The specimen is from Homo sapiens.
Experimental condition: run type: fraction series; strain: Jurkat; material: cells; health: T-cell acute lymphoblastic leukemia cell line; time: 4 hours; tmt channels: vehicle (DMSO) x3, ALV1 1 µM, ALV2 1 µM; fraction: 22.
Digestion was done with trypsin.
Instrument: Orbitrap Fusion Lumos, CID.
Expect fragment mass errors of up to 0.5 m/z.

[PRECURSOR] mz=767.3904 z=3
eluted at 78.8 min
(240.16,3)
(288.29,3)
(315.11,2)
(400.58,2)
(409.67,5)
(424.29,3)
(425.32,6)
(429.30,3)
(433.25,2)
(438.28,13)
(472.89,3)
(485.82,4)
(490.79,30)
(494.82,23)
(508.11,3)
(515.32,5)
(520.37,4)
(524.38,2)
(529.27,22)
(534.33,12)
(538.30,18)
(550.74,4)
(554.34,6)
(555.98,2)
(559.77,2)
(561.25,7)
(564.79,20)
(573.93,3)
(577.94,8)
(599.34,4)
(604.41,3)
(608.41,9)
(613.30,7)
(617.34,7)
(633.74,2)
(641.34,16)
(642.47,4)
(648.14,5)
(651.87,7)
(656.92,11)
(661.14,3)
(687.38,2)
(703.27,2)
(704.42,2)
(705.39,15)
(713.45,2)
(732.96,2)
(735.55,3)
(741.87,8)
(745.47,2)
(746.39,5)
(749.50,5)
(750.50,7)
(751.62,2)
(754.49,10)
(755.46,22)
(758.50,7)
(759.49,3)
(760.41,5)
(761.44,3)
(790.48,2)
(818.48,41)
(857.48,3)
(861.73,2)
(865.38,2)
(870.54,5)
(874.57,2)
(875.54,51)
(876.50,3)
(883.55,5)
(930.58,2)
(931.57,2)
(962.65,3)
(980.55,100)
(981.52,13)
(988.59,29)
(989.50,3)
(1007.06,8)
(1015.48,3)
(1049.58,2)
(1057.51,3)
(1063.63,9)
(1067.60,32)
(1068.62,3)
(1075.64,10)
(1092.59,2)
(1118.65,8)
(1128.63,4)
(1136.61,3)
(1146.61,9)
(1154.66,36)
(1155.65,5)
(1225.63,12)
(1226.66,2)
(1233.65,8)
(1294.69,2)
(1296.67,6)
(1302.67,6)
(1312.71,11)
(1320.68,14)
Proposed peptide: (+229.16)-SEDSGIGLSASSPELSEHLR
Confidence in the match: 0.99
Not ruled out: none found
Modifications: a TMT 6/10/11-plex tag on the N-terminus; Elemental formula: C93[13C]4H159N26[15N]O37; Calculated mass: 2299.1495 Da; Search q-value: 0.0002; Organism: Homo sapiens; Neutral mass: 2299.149 Da
Assigned peaks:
- 288.29: y2
- 425.32: y3
- 438.28: y12(3+) or b7(2+)
- 490.79: y8(2+)
- 494.82: b8(2+)
- 534.33: y9(2+)
- 538.30: b9(2+)
- 554.34: y4
- 561.25: b3
- 564.79: b10-H2O(2+)
- 577.94: y10(2+)
- 608.41: b11-H2O(2+)
- 617.34: b11(2+)
- 641.34: y5
- 642.47: y5 13C
- 656.92: y12(2+)
- 705.39: b5
- 754.49: y6
- 818.48: b6
- 857.48: b7-H2O
- 870.54: y17(2+)
- 875.54: b7
- 876.50: b7 13C
- 883.55: y7
- 980.55: y8
- 981.52: y8 13C
- 988.59: b8
- 989.50: b8 13C
- 1007.06: b18(2+)
- 1049.58: y9-H2O
- 1063.63: b19(2+)
- 1067.60: y9
- 1068.62: y9 13C
- 1075.64: b9
- 1128.63: b10-H2O
- 1146.61: b10
- 1154.66: y10
- 1155.65: y10 13C
- 1225.63: y11
- 1226.66: y11 13C
- 1233.65: b11
- 1302.67: b12-H2O
- 1312.71: y12
- 1320.68: b12